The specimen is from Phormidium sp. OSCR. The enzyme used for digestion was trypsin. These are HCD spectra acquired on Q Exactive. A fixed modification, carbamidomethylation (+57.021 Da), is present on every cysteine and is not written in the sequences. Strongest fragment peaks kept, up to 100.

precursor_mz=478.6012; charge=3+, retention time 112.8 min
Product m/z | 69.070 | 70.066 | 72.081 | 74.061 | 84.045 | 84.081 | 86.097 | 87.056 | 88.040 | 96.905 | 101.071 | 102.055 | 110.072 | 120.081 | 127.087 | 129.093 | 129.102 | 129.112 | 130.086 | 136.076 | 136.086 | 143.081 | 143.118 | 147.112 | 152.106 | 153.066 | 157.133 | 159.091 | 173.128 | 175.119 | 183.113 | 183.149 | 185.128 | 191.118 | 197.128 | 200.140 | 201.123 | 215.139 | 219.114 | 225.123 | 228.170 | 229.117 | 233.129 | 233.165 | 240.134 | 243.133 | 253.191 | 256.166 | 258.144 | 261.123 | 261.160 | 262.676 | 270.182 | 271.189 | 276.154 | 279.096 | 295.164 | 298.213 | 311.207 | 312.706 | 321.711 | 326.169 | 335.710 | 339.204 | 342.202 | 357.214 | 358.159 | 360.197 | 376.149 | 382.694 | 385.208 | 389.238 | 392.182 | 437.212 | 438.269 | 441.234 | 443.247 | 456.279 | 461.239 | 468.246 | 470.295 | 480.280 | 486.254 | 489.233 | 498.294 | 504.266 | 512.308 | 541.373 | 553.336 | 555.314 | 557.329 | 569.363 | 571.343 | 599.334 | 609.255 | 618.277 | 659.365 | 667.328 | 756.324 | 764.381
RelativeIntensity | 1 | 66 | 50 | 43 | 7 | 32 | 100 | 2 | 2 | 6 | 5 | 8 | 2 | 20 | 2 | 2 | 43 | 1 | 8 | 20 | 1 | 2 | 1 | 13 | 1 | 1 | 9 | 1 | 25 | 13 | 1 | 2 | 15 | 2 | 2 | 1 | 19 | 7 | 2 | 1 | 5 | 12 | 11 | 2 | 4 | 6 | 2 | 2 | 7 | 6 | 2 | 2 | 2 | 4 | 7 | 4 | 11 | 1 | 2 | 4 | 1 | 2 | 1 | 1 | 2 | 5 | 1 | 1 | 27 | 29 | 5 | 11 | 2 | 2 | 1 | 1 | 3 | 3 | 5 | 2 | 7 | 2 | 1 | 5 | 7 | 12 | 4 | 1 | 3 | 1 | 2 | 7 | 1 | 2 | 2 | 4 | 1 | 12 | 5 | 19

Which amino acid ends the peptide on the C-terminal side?
Lysine (K).

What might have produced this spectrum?
VKVELTPYDLEK
Chance of being right: 0.98
Next best: none

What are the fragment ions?
mz,ion
70.066,imm P
72.081,imm V
74.061,y1++
84.045,imm E-H2O
84.081,imm K-NH3
86.097,imm L/I
88.040,imm D
102.055,imm E
129.102,y1-H2O
130.086,y1-NH3
136.076,imm Y
147.112,y1
197.128,int LT-H2O
201.123,int VE-CO
215.139,int LT
225.123,int EL-H2O
228.170,b2
229.117,int VE
233.129,int PY-CO
243.133,int EL
258.144,y2-H2O
261.123,int PY
276.154,y2
279.096,int YD
335.710,b6++
339.204,int KVE-H2O
342.202,int VEL
357.214,int KVE
358.159,int DLE
376.149,int PYD
382.694,y6++
389.238,y3
392.182,int YDL
438.269,b4-H2O
441.234,int ELTP
443.247,int VELT
456.279,b4
470.295,int KVEL
486.254,y4-H2O
489.233,int PYDL
504.266,y4
541.373,a5
569.363,b5
618.277,int PYDLE
667.328,y5
764.381,y6

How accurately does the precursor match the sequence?
The calculated m/z is 478.6011, so the error is +0.3 ppm.

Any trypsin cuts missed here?
Cleavage did not occur after K2; the total is 1.

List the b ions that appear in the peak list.
b2, b4, b5 and b6.

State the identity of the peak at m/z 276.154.
m/z 276.154 is due to y2, that is, the last 2 residues (EK), charge 1+.